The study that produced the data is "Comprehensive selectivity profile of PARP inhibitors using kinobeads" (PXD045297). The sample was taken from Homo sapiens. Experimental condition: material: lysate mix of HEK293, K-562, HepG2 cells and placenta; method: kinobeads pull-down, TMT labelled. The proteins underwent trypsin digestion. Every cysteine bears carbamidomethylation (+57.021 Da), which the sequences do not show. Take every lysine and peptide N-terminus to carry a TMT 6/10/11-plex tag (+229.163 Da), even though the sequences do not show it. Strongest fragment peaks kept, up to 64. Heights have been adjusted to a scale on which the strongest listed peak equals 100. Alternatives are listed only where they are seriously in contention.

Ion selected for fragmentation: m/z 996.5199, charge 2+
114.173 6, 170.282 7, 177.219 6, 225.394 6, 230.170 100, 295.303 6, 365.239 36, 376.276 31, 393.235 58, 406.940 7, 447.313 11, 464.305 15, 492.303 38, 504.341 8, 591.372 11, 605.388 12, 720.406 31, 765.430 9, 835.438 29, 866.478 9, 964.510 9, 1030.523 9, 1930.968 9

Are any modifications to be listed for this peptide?
None.

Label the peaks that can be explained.
376.276 y1 +K, 447.313 y2 +A, 504.341 y3 +G, 591.372 y4 +S, 765.430 y6 +SS, 866.478 y7 +T, 393.235 b1 +Y, 492.303 b2 +V, 605.388 b3 +L, 720.406 b4 +D, 835.438 b5 +D, 365.239 a1, 464.305 a2, 230.170 tag ion

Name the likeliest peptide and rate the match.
{"YVLDDQYTSSSGAK": "confident"}

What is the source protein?
Tyrosine-protein kinase Tec (TEC, P42680), residues 513 to 526.

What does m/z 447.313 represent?
m/z 447.313 = y2; the last 2 residues (AK), charge 1+.

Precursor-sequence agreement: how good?
The deviation from the calculated m/z of 996.5199 is 0.0 ppm.

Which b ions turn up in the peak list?
b1, b2, b3, b4 and b5.